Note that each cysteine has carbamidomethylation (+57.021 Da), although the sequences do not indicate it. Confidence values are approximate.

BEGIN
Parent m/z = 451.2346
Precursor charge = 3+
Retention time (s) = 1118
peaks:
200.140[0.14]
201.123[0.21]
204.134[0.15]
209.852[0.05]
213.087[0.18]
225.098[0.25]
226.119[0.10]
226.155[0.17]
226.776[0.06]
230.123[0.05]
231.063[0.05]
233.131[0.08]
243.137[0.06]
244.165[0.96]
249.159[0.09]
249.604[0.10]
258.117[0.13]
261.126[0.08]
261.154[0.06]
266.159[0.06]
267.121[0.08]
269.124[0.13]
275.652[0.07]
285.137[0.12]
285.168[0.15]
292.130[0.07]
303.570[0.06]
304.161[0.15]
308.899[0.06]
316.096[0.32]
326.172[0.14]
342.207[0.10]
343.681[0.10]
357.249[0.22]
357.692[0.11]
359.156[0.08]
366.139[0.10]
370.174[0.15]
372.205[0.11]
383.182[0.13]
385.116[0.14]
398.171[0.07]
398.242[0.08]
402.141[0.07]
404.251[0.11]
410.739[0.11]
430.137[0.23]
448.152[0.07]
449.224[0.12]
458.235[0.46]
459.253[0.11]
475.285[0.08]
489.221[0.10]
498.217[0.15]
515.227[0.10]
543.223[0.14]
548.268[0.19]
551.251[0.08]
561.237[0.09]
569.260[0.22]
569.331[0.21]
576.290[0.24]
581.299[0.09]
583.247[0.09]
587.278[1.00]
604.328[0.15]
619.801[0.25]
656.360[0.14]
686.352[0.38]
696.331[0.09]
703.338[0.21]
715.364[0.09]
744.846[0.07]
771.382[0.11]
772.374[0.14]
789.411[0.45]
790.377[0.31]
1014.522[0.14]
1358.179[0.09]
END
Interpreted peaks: y2 at 244.165; y3 at 357.249; y5 at 569.331; y5++ at 285.168; y6 at 656.360; y7 at 771.382; y9 at 1014.522; y10++ at 576.290; y11++ at 619.801; b2 at 201.123; b5 at 581.299; b6 at 696.331; b9++ at 498.217; y2-H2O at 226.155; b7-H2O++ at 383.182; b9-H2O++ at 489.221; int. PDL at 326.172; int. KDD at 359.156
Ranked matches:
1) LSHKDDSPDLPK (confidence 0.99)
PTMs: none
Calculated monoisotopic mass: 1350.6779 Da
Mass error: +3.0 ppm
Bonds covered: 8 of 11
Taxon: Bos taurus
Peptide ends: one end was not made by the enzyme

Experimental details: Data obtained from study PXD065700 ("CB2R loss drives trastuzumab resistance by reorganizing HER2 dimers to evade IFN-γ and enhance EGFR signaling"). The sample originates from Homo sapiens. HEK293T cells stably expressing HER2, HA-tagged CB2R, or both, and wild-type cells, were used in co-immunoprecipitation proteomics to find proteins that interact with each receptor alone or with the HER2-CB2R heterodimer. The work belongs to a study of how CB2R loss drives trastuzumab resistance in HER2+ breast cancer. Sample details: strain: HEK293T; material: cells; genotype: HER2 and HA-CB2R overexpression. The proteins underwent trypsin digestion. The peptide ions were fragmented by HCD; the mass spectrometer was Q Exactive.